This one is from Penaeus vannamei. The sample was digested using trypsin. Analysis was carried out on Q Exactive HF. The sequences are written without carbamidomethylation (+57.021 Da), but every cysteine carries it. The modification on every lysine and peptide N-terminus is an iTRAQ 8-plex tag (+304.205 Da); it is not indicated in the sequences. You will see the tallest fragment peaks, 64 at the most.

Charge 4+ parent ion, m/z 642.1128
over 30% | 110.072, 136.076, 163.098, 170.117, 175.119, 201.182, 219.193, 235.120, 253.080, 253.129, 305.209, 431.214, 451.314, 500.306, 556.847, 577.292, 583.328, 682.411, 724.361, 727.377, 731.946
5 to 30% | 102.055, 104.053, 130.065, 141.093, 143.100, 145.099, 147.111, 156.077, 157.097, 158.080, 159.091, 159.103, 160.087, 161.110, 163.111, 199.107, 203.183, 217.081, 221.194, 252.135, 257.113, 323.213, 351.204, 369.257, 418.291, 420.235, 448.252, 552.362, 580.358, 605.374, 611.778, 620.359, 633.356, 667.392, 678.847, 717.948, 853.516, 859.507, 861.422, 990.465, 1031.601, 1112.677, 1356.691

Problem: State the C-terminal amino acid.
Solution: Arginine, R.

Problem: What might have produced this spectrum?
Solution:
1) KFDLPPGVLEHFETATR - 0.99

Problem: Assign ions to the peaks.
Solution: 175.119 y1 +R, 448.252 y4 +TAT, 577.292 y5 +E, 724.361 y6 +F, 861.422 y7 +H, 431.214 y7(2+), 990.465 y8 +E, 1356.691 y12, 678.847 y12(2+), 727.377 y13(2+) +P, 369.257 b1(2+) +K, 500.306 b3(2+) +FD, 1112.677 b4 +L, 556.847 b4(2+), 605.374 b5(2+) +P, 682.411 b7(2+) +PG, 731.946 b8(2+) +V, 252.135 internal PPG, 351.204 internal PPGV, 102.055 E immonium, 110.072 H immonium